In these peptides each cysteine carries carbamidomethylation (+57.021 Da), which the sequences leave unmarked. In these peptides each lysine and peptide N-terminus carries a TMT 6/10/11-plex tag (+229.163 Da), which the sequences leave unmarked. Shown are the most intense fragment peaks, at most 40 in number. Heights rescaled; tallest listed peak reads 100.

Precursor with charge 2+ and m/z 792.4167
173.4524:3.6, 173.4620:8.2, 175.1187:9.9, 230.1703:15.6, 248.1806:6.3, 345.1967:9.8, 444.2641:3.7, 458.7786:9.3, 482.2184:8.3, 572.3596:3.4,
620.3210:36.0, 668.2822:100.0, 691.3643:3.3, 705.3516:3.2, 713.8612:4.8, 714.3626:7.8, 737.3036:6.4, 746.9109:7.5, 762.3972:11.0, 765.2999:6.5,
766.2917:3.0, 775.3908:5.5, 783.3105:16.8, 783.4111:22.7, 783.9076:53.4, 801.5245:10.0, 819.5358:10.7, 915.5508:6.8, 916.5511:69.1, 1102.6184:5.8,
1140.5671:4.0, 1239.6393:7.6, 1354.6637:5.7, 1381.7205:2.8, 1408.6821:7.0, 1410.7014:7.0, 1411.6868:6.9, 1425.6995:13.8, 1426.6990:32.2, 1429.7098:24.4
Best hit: DVKN[+0.9840]GECFR - 99%
Chemical formula: C62[13C]8H112N16[15N]2O21S
Monoisotopic mass: 1582.8179 Da
Mass error: +0.6 ppm
Bond coverage: 6 of 8
Organism: Homo sapiens
Neutral mass: 1582.819 Da
Fragment ions: 175.1187 [y1] | 230.1703 [whole tag] | 345.1967 [b1] | 444.2641 [b2] | 458.7786 [b4++] | 482.2184 [y3] | 572.3596 [VKN[+0.9840] internal] | 620.3210 [y8++] | 668.2822 [y5] | 765.2999 [y6-H2O] | 783.3105 [y6] | 783.4111 [precursor-H2O++] | 783.9076 [precursor-NH3++] | 801.5245 [b3] | 916.5511 [b4] | 1102.6184 [b6] | 1140.5671 [y7] | 1239.6393 [y8]

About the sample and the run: Sample from Homo sapiens. Proteins were cut into peptides with trypsin. How were the spectra acquired? On Orbitrap Fusion, using HCD.